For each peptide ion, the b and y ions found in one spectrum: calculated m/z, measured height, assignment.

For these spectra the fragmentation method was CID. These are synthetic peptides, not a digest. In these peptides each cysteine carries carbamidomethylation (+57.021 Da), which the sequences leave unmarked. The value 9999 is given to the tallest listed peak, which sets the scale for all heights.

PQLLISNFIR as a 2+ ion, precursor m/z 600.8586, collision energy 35
175.119: 200 [y1]
226.119: 4299 [b2]
288.203: 400 [y2]
339.203: 4599 [b3]
435.271: 800 [y3]
452.287: 3701 [b4]
549.314: 1400 [y4]
552.332: 300 [y9^2]
565.371: 2700 [b5]
636.346: 7201 [y5]
652.403: 400 [b6]
749.430: 7699 [y6]
766.446: 200 [b7]
862.515: 7201 [y7]
913.514: 300 [b8]
975.599: 9999 [y8]
1026.598: 400 [b9]
1103.657: 400 [y9]

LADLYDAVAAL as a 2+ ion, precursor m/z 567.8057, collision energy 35
185.128: 128 [b2]
203.139: 1795 [y2]
274.176: 2821 [y3]
300.155: 513 [b3]
373.245: 1410 [y4]
413.239: 769 [b4]
444.282: 2052 [y5]
559.309: 7952 [y6]
576.303: 3206 [b5]
691.330: 2180 [b6]
722.372: 1154 [y7]
762.367: 2436 [b7]
835.456: 257 [y8]
861.435: 9999 [b8]
932.472: 6668 [b9]
1003.509: 9742 [b10]

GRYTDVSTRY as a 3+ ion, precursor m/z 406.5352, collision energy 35
182.081: 769 [y1]
263.635: 2500 [y4^2]
297.138: 577 [b5^2]
313.169: 1153 [y5^2]
338.182: 1346 [y2]
346.672: 9999 [b6^2]
390.188: 2307 [b7^2]
439.230: 1922 [y3]
440.712: 577 [b8^2]
478.241: 192 [b4]
518.762: 1731 [b9^2]
526.262: 8461 [y4]
593.268: 1731 [b5]
625.330: 192 [y5]
692.336: 1538 [b6]

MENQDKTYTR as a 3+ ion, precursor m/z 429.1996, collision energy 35
175.119: 400 [y1]
261.090: 900 [b2]
270.642: 300 [y4^2]
276.167: 1500 [y2]
334.690: 400 [y5^2]
373.661: 300 [b6^2]
375.133: 300 [b3]
392.203: 900 [y6^2]
424.184: 3000 [b7^2]
439.230: 700 [y3]
456.233: 400 [y7^2]
503.192: 300 [b4]
505.716: 2700 [b8^2]
513.254: 4799 [y8^2]
540.278: 1000 [y4]
556.240: 400 [b9^2]
577.775: 9999 [y9^2]
618.219: 300 [b5]
668.373: 200 [y5]
746.314: 200 [b6]

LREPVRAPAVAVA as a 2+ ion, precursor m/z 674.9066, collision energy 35
270.192: 1500 [b2]
376.232: 900 [b6^2]
377.732: 100 [y8^2]
399.235: 1700 [b3]
411.751: 300 [b7^2]
427.266: 400 [y9^2]
430.266: 200 [y5]
460.277: 400 [b8^2]
475.793: 500 [y10^2]
496.288: 1600 [b4]
527.319: 800 [y6]
545.330: 1999 [b10^2]
580.849: 7201 [b11^2]
595.356: 1200 [b5]
598.356: 1100 [y7]
618.365: 1800 [y12^2]
630.383: 9999 [b12^2]
751.457: 2300 [b6]
754.457: 700 [y8]
822.494: 1500 [b7]
853.525: 1100 [y9]
919.547: 1999 [b8]
950.578: 6201 [y10]
990.584: 200 [b9]
1079.621: 3601 [y11]
1089.653: 200 [b10]
1160.690: 300 [b11]

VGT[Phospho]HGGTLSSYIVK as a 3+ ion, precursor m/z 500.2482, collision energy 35
147.113: 400 [y1]
157.097: 300 [b2]
180.136: 200 [y3^2]
238.089: 100 [b4^2]
246.181: 500 [y2]
261.668: 600 [y4^2]
266.599: 200 [b5^2]
295.110: 200 [b6^2]
305.184: 300 [y5^2]
338.111: 300 [b3]
345.634: 400 [b7^2]
348.700: 1200 [y6^2]
359.265: 800 [y3]
402.176: 2800 [b8^2]
405.242: 1600 [y7^2]
445.692: 1000 [b9^2]
455.766: 1500 [y8^2]
475.170: 2600 [b4]
484.277: 1000 [y9^2]
512.787: 200 [y10^2]
522.329: 1500 [y4]
532.192: 200 [b5]
570.740: 300 [b11^2]
581.317: 300 [y11^2]
589.213: 700 [b6]
609.361: 3899 [y5]
627.282: 1100 [b12^2]
671.824: 1400 [y12^2]
676.816: 500 [b13^2]
690.261: 1300 [b7]
696.393: 9999 [y6]
700.334: 1600 [y13^2]
803.345: 700 [b8]
809.477: 700 [y7]
910.524: 100 [y8]

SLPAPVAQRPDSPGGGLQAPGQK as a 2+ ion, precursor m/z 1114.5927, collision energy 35
429.246: 2900 [y4]
500.283: 800 [y5]
565.334: 100 [b6]
610.325: 200 [b12^2]
628.341: 200 [y6]
715.873: 200 [b15^2]
741.425: 200 [y7]
764.430: 700 [b8]
798.447: 200 [y8]
832.429: 600 [y17^2]
855.468: 400 [y9]
900.474: 300 [b19^2]
912.490: 600 [y10]
920.531: 1600 [b9]
930.490: 3300 [y19^2]
949.000: 200 [b20^2]
966.008: 100 [y20^2]
977.511: 200 [b21^2]
1009.543: 1800 [y11]
1014.535: 9999 [y21^2]
1017.584: 200 [b10]
1041.540: 800 [b22^2]
1071.077: 400 [y22^2]
1096.575: 9398 [y12]
1132.611: 8798 [b11]
1219.643: 1500 [b12]
1308.654: 1500 [y14]
1316.696: 100 [b13]
1373.717: 300 [b14]
1430.739: 300 [b15]
1464.755: 500 [y15]
1487.760: 300 [b16]
1592.814: 100 [y16]
1600.844: 1300 [b17]
1663.851: 500 [y17]
1728.903: 1200 [b18]
1799.940: 3899 [b19]
1859.972: 600 [y19]

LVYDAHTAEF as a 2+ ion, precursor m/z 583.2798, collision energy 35
166.086: 200 [y1]
213.160: 1800 [b2]
295.129: 400 [y2]
338.158: 200 [y6^2]
350.177: 100 [b6^2]
376.223: 300 [b3]
436.219: 600 [b8^2]
467.214: 300 [y4]
477.204: 1800 [y8^2]
491.250: 1100 [b4]
500.740: 3501 [b9^2]
526.738: 600 [y9^2]
562.287: 800 [b5]
604.273: 300 [y5]
675.310: 1600 [y6]
699.346: 400 [b6]
790.337: 1000 [y7]
800.394: 300 [b7]
871.431: 1800 [b8]
953.400: 9999 [y8]
1000.473: 5297 [b9]
1052.468: 200 [y9]

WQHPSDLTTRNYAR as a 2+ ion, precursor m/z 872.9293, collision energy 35
315.145: 300 [b2]
409.219: 200 [y3]
452.204: 3200 [b3]
497.775: 800 [y8^2]
523.262: 1100 [y4]
533.751: 100 [b9^2]
549.257: 200 [b4]
555.289: 100 [y9^2]
598.805: 200 [y10^2]
636.289: 200 [b5]
647.331: 1600 [y11^2]
668.823: 200 [b11^2]
679.363: 200 [y5]
715.860: 2700 [y12^2]
750.355: 400 [b12^2]
751.316: 5898 [b6]
779.890: 500 [y13^2]
785.873: 600 [b13^2]
864.400: 6098 [b7]
881.459: 100 [y7]
965.448: 100 [b8]
994.543: 9999 [y8]
1109.570: 200 [y9]
1222.596: 500 [b10]
1293.655: 1200 [y11]
1336.639: 200 [b11]
1430.714: 100 [y12]
1499.703: 200 [b12]
1570.740: 1300 [b13]

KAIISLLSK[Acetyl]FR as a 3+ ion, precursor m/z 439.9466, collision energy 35
175.119: 300 [y1]
246.650: 200 [y3^2]
257.173: 100 [b5^2]
290.166: 3000 [y4^2]
313.223: 600 [b3]
322.187: 5400 [y2]
346.708: 4399 [y5^2]
370.257: 6401 [b7^2]
403.250: 300 [y6^2]
413.773: 1899 [b8^2]
426.307: 600 [b4]
492.293: 2199 [y3]
498.826: 3501 [b9^2]
503.308: 100 [y8^2]
513.340: 1000 [b5]
572.360: 600 [b10^2]
579.325: 9999 [y4]
595.369: 200 [y10^2]
626.424: 7699 [b6]
692.409: 1400 [y5]
739.508: 1600 [b7]
826.540: 100 [b8]

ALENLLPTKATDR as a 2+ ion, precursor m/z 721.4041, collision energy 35
391.194: 200 [y3]
394.717: 100 [y7^2]
428.214: 300 [b4]
451.259: 200 [y8^2]
462.231: 600 [y4]
507.801: 200 [y9^2]
541.298: 1400 [b5]
564.822: 900 [y10^2]
590.326: 200 [y5]
629.344: 1600 [y11^2]
654.382: 800 [b6]
685.886: 300 [y12^2]
691.373: 400 [y6]
788.426: 9999 [y7]
901.510: 3200 [y8]
1014.594: 600 [y9]
1051.615: 100 [b10]
1128.637: 400 [y10]
1257.680: 200 [y11]
1267.689: 700 [b12]

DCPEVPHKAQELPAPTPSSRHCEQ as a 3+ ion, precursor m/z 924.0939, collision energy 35
276.065: 200 [b2]
436.150: 100 [y3]
500.717: 1100 [y8^2]
502.160: 600 [b4]
551.241: 200 [y9^2]
573.209: 300 [y4]
599.767: 1899 [y10^2]
601.229: 900 [b5]
635.286: 300 [y11^2]
646.290: 200 [b11^2]
683.812: 2199 [y12^2]
698.281: 100 [b6]
702.832: 500 [b12^2]
729.310: 500 [y5]
740.354: 1200 [y13^2]
751.359: 400 [b13^2]
786.877: 900 [b14^2]
804.875: 1400 [y14^2]
816.342: 300 [y6]
835.340: 1500 [b7]
868.905: 300 [y15^2]
885.928: 8700 [b16^2]
903.374: 400 [y7]
904.423: 500 [y16^2]
963.435: 200 [b8]
968.471: 500 [y17^2]
1000.427: 1899 [y8]
1034.472: 100 [b9]
1037.000: 300 [y18^2]
1085.526: 9999 [y19^2]
1099.537: 200 [b20^2]
1101.474: 200 [y9]
1135.061: 1200 [y20^2]
1168.066: 300 [b21^2]
1198.527: 3300 [y10]
1199.582: 1400 [y21^2]
1248.108: 5400 [y22^2]
1269.564: 500 [y11]
1291.574: 500 [b11]
1312.603: 200 [b23^2]
1366.617: 2400 [y12]
1404.658: 1400 [b12]
1479.701: 100 [y13]
1572.748: 600 [b14]